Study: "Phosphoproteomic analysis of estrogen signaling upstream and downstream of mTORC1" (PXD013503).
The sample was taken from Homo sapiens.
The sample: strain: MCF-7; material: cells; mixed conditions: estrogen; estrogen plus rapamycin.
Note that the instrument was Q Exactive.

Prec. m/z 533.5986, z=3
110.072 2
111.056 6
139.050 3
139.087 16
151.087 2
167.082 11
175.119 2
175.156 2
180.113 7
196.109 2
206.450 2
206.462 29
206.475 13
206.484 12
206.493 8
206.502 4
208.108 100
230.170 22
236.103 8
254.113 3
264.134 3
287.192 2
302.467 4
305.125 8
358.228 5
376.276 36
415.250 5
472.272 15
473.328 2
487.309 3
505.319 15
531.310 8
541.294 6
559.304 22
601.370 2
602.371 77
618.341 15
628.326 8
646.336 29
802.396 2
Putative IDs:
1. (+229.16)-GAGGSSS(+79.97)SPPEK(+229.16) - fairly confident, 90%
2. (+229.16)-QC(+57.02)HVY(+79.97)PEK(+229.16) - doubtful, 5%
Modified residues: a TMT 6/10/11-plex tag on the N-terminus, phosphorylation on S7 and a TMT 6/10/11-plex tag on K12; Explained intensity: 52%; Backbone bonds with an ion: 9 of 11; Precursor neutral mass: 1597.774 Da; Residues the ladder does not order: S7-P9
Annotation (first sequence): 230.170 tag ion, 287.192 b1, 358.228 b2, 376.276 y1, 415.250 b3, 472.272 b4, 487.309 y2-H2O, 505.319 y2, 531.310 a5, 541.294 b5-H2O, 559.304 b5, 602.371 y3, 618.341 a6, 628.326 b6-H2O, 646.336 b6, 802.396 b8-H3PO4